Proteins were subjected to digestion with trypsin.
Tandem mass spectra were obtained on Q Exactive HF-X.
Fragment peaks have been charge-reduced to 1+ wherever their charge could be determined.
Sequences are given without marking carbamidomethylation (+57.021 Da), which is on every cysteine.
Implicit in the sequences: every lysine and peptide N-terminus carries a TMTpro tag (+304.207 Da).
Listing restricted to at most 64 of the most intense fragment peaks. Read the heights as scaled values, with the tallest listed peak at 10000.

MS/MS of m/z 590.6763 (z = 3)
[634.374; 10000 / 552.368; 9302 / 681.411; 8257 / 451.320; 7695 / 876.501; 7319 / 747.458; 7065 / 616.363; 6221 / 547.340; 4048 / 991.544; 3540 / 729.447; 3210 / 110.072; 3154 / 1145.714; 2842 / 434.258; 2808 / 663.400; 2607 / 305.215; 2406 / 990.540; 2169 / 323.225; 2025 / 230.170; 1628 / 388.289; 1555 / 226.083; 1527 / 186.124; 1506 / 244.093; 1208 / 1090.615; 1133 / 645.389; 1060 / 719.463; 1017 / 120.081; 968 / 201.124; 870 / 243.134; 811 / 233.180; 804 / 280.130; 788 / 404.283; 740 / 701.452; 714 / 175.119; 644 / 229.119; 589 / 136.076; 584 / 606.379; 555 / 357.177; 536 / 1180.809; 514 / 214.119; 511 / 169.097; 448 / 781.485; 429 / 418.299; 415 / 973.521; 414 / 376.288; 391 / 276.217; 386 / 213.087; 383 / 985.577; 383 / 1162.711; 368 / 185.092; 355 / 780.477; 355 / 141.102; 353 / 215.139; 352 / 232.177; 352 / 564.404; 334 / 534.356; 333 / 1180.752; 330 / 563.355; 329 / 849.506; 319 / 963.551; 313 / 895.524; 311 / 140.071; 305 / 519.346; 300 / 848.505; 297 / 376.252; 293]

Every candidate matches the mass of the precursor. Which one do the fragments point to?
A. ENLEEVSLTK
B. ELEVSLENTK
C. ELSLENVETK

C; ELSLENVETK. Count of matched b and y ions: 3 for A, 4 for B and 10 for C.

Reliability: firm
Matched peaks:
- b3, 634.37
- y2, 552.37
- y3, 681.41
- y1, 451.32
- b5, 876.50
- b4, 747.46
- b3-H2O, 616.36
- b2, 547.34
- b4-H2O, 729.45
- b1, 434.26
- y3-H2O, 663.40
- intact tag, 305.22
- b6, 990.54
- internal EN-H2O, 226.08
- internal NV-CO, 186.12
- internal EN, 244.09
- a4, 719.46
- internal LS, 201.12
- internal LE, 243.13
- internal VE, 229.12
- a3, 606.38
- internal LEN, 357.18
- internal NV, 214.12
- b6-NH3, 973.52
- y4, 780.48
- internal LE-CO, 215.14
- y2-H2O, 534.36
- a5 iso1, 849.51
- a2, 519.35
- a5, 848.51